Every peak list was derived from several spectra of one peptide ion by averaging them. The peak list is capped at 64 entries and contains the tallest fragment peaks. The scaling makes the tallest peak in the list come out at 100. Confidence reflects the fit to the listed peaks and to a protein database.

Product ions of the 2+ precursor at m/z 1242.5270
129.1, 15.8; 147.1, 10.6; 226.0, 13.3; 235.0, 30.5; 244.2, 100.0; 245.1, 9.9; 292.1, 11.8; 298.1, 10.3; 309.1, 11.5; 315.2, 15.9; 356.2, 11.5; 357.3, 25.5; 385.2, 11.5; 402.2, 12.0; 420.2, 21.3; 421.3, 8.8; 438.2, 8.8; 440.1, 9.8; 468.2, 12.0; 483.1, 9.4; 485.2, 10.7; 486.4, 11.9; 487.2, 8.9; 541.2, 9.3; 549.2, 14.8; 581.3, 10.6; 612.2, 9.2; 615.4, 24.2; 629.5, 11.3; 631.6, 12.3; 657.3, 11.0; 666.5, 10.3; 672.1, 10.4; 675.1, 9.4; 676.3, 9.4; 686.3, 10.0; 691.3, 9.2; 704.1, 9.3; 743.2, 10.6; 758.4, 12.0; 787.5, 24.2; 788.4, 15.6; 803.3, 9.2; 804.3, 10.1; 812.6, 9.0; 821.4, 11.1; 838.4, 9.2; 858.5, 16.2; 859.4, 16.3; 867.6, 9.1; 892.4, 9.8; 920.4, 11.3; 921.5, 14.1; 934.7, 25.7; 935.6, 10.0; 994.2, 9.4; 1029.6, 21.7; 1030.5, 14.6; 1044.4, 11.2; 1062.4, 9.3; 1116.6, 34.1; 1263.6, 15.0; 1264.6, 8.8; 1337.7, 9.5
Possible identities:
- M(ox)SGQEGSQVGQ(deam)DFSGNAGDEELPK (strong, 85%)
- M(ox)SGQEGSQVGQDFSGN(deam)AGDEELPK (very weak, 10%)
The fragments leave the site open.
Calculated monoisotopic mass: 2483.0394 Da
Explained peaks for the first candidate:
129.1  y1-18
147.1  y1
235.0  b2
244.2  y2
292.1  b3
357.3  y3
402.2  b4-18
420.2  b4
486.4  y4
549.2  b5
615.4  y5
787.5  y7
788.4  y7 isotope
803.3  b8-18
804.3  b8-17
821.4  b8
858.5  y8
892.4  a9
920.4  b9
1029.6  y10
1030.5  y10 isotope
1116.6  y11
1263.6  y12
1264.6  y12 isotope

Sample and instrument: Sample from Zea mays. Ion dissociation was performed by HCD. The fragment scans are low resolution (about ±0.5 m/z).